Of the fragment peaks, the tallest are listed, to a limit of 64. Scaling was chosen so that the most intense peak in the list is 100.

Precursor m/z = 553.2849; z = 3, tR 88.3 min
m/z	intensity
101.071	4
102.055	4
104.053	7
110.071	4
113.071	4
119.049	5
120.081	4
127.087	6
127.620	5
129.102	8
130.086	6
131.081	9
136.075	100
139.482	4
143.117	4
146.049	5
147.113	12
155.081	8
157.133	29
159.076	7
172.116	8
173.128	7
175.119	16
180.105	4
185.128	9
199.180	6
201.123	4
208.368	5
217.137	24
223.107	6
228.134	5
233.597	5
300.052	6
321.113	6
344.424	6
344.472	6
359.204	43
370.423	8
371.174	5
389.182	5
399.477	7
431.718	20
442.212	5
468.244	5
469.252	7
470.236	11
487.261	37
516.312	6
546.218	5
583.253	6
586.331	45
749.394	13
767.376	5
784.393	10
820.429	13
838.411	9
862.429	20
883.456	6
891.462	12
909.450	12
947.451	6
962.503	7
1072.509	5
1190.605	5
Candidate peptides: {"ALGPEPMAAAYVQPSR": "99%"}
Modifications: none | Calculated monoisotopic mass: 1656.8294 Da | Error: +2.1 ppm | Share of listed intensity explained: 62% | Cleavages seen: 10 of 15 | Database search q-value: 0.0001 | From protein: Glycine--tRNA ligase alpha subunit (glyQ, P67026) | Protein positions: 48-63 | Observed mass: 1656.833 Da
Peaks accounted for:
- immonium Q, 101.07
- immonium E, 102.06
- immonium M, 104.05
- int(GP-CO), 127.09
- immonium Y, 136.08
- int(GP), 155.08
- a2, 157.13
- y1, 175.12
- y3²⁺, 180.11
- b2, 185.13
- int(VQ), 228.13
- y3, 359.20
- int(PMAA), 371.17
- int(PMAAA), 442.21
- b5, 468.24
- y4-H2O, 469.25
- y4-NH3, 470.24
- y4, 487.26
- y5, 586.33
- y6, 749.39
- b8, 767.38
- y7, 820.43
- b9, 838.41
- y8, 891.46
- b10, 909.45
- y9, 962.50
- b11, 1072.51
- y11, 1190.61

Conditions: The enzyme used for digestion was trypsin. Instrument for these spectra: Q Exactive.